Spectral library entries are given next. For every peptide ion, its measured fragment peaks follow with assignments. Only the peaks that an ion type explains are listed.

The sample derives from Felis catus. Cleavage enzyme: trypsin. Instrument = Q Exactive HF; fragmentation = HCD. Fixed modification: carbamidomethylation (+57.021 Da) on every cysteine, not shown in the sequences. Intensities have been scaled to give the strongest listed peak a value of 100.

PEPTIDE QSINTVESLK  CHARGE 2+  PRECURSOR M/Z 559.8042
84.0450=14 = imm(E-H2O)
84.0815=17 = imm(K-NH3)
86.0971=100 = imm(L/I)
101.0715=14 = a1
102.0557=10 = imm(E)
129.1026=24 = y1-H2O
130.0865=16 = y1-NH3
147.1129=32 = y1
173.1290=8 = int. SI-CO
183.1132=5 = int. SI-H2O
188.1032=7 = a2
198.0876=16 = b2-H2O
199.0725=7 = b2-NH3
201.1233=26 = int. SI
216.0982=14 = b2
228.1342=16 = int. IN
229.1182=10 = int. VE
260.1966=4 = y2
311.1722=7 = b3-H2O
312.1553=4 = b3-NH3
315.1665=6 = int. SIN
329.1820=4 = b3
347.2296=13 = y3
458.2604=5 = y4-H2O
476.2770=8 = y4
550.8000=8 = p-H2O++
575.3386=7 = y5
676.3823=9 = y6
773.4022=5 = y7-NH3
790.4312=12 = y7
Reliability: 99%

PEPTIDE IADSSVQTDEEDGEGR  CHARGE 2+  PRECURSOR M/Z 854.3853
157.1342=46 = a2
175.1188=43 = y1
185.1286=46 = b2
232.1404=57 = y2
300.1578=36 = b3
302.0973=32 = int. EDG
361.1812=28 = y3
418.2043=100 = y4
609.2501=33 = y11-NH3++
791.3155=50 = y7
906.3356=43 = y8
1007.3938=91 = y9
1118.4341=42 = y10-NH3
1135.4524=81 = y10
1321.5323=32 = y12
Reliability: 90%

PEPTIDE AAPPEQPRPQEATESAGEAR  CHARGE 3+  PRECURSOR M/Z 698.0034
158.0923=3 = y1-NH3
175.1191=13 = y1
195.1129=4 = int. PP
199.1082=7 = int. PE-CO
226.1193=2 = int. QP
227.1027=13 = int. PE
229.1302=3 = y2-NH3
240.1350=2 = b3
246.1565=31 = y2
258.1091=2 = int. EQ
324.1552=5 = int. PPE
355.1616=11 = int. PEQ
432.2226=5 = y4
452.2156=5 = int. PPEQ
503.2583=5 = y5
590.2910=14 = y6
608.3168=3 = int. PEQPR
618.2996=15 = y17+++
623.2941=2 = y12++
650.6502=78 = y18+++
701.3395=2 = y13++
719.3325=6 = y7
740.8613=2 = y14-H2O++
741.3616=2 = y14-NH3++
749.8669=31 = y14++
804.8971=4 = y15-H2O++
805.3856=8 = y15-NH3++
813.8968=19 = y15++
820.3817=6 = y8
869.4103=3 = y16-H2O++
878.4174=23 = y16++
891.4197=6 = y9
917.9387=3 = y17-H2O++
918.4339=6 = y17-NH3++
926.9456=100 = y17++
966.9613=3 = y18-NH3++
975.4733=19 = y18++
1020.4683=2 = y10
1245.5669=6 = y12
Reliability: 99%

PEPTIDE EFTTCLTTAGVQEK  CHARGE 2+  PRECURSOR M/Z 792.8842
120.0814=32 = imm(F)
129.1024=45 = y1-H2O
130.0866=10 = y1-NH3
133.0436=29 = imm(C(cam))
147.1136=22 = y1
157.0972=10 = int. GV
185.0926=30 = int. TT-H2O
203.1034=7 = int. TT
240.0969=8 = int. QE-H2O
246.1280=23 = int. CL-CO
249.1241=100 = a2
258.1107=10 = int. QE
258.1450=12 = y2-H2O
259.1087=28 = b2-H2O
262.0877=10 = int. TC
274.1224=8 = int. CL
276.1563=10 = y2
277.1204=37 = b2
345.1221=6 = int. TTC-H2O
360.1564=32 = b3-H2O
363.1315=7 = int. TTC
386.2036=35 = y3-H2O
387.1897=44 = y3-NH3
404.2140=33 = y3
461.2036=10 = b4-H2O
503.2897=8 = y4
560.3046=47 = y5
631.3435=31 = y6
732.3888=39 = y7
833.4346=64 = y8
946.5239=38 = y9
1106.5493=30 = y10
1207.5972=19 = y11
Reliability: 99%